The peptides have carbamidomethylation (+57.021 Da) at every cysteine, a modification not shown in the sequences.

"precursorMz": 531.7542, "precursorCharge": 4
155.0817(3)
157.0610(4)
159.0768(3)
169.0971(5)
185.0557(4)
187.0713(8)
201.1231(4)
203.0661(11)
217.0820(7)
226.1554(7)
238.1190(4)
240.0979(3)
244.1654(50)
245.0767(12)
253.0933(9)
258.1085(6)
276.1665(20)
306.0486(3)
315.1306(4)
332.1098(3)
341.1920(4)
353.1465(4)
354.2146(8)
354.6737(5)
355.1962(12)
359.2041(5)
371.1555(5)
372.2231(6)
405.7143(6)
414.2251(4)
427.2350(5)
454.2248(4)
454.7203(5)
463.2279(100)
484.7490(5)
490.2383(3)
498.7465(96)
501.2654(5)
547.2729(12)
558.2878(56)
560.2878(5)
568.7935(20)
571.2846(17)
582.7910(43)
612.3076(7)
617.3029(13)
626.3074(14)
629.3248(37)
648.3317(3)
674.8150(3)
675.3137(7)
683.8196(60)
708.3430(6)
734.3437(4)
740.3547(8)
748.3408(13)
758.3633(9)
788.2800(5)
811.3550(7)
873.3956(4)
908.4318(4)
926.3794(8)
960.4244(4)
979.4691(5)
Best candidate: RAPRAEEDAPASDEAGEQPK (0.99)
PTMs: none
Monoisotopic mass: 2122.9879 Da
Mass error: -0.1 ppm
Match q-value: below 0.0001
Protein match: DUF4167 domain-containing protein (SPO2459, Q5LQM9)
Position in protein: 185-204
Taxon: Ruegeria pomeroyi
Neutral mass: 2122.988 Da
Residues whose order the peaks leave open: R1-E6, P19-K20
What each peak is: 244.1654 is y2 | 372.2231 is y3 | 501.2654 is y4 | 558.2878 is y5 | 629.3248 is y6 | 758.3633 is y7 | 873.3956 is y8 | 960.4244 is y9 | 341.1920 is b6^2 | 405.7143 is b7^2 | 463.2279 is b8^2 | 498.7465 is b9^2 | 547.2729 is b10^2 | 582.7910 is b11^2 | 626.3074 is b12^2 | 683.8196 is b13^2 | 748.3408 is b14^2 | 226.1554 is y2-H2O | 354.2146 is y3-H2O | 355.1962 is y3-NH3 | 740.3547 is y7-H2O | 454.2248 is b8-H2O^2 | 617.3029 is b12-H2O^2 | 674.8150 is b13-H2O^2 | 675.3137 is b13-NH3^2 | 159.0768 is int AS | 169.0971 is int AP | 185.0557 is int SD-H2O | 187.0713 is int DA | 203.0661 is int SD | 217.0820 is int ED-CO | 240.0979 is int EQ-H2O | 245.0767 is int ED | 258.1085 is int EQ | 315.1306 is int GEQ | 332.1098 is int SDE | 371.1555 is int PASD

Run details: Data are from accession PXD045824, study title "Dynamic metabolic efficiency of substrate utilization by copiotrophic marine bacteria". Species in the dataset: Alteromonas macleodii and Ruegeria pomeroyi DSS-3. Experimental condition: strain: DSS-3; material: cells; medium: glucose + acetate. enzyme=trypsin. Measurements were performed with Orbitrap Fusion as the instrument.